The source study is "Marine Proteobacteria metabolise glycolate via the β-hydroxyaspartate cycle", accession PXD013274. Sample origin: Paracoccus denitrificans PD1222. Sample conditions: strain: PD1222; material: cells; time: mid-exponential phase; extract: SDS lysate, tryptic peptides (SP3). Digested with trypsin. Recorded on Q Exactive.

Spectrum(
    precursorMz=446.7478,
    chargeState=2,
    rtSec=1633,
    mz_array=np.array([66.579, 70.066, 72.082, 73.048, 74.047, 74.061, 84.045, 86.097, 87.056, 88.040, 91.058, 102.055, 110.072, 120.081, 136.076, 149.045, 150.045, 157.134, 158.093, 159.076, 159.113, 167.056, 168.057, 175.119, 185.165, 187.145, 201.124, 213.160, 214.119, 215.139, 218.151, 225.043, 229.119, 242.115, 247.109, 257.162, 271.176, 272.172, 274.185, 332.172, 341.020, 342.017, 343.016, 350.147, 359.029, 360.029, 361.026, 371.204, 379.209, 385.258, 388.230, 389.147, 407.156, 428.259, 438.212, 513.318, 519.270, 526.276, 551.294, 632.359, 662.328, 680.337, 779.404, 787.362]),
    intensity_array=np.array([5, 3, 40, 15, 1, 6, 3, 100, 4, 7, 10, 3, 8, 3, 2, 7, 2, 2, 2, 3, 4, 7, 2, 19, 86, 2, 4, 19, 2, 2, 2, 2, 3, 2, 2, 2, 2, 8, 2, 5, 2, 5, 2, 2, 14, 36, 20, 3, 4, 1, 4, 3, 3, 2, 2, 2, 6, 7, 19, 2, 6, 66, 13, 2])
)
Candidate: LVEYNVR (confidence 0.99)
Monoisotopic mass: 891.4814 Da
Cleavages seen: 6 of 6
Source protein: Phosphoribosylamine--glycine ligase (purD, A1B9A1)
Measured neutral mass: 891.481 Da
Stretches of unproven order: none
Assigned peaks:
Imm-L/I	86.097
a2	185.165
y5	680.337
Imm-V	72.082
y4	551.294
y1	175.119
b2	213.160
y6	779.404
y5-H2O	662.328
y3	388.230
Imm-N	87.056
VE-CO internal	201.124
y3-NH3	371.204
EYN internal	407.156
VE internal	229.119
Imm-E-H2O	84.045
EYN-H2O internal	389.147
Imm-E	102.055
NV internal	214.119
y1-NH3	158.093
y2	274.185
Imm-Y	136.076
y2-NH3	257.162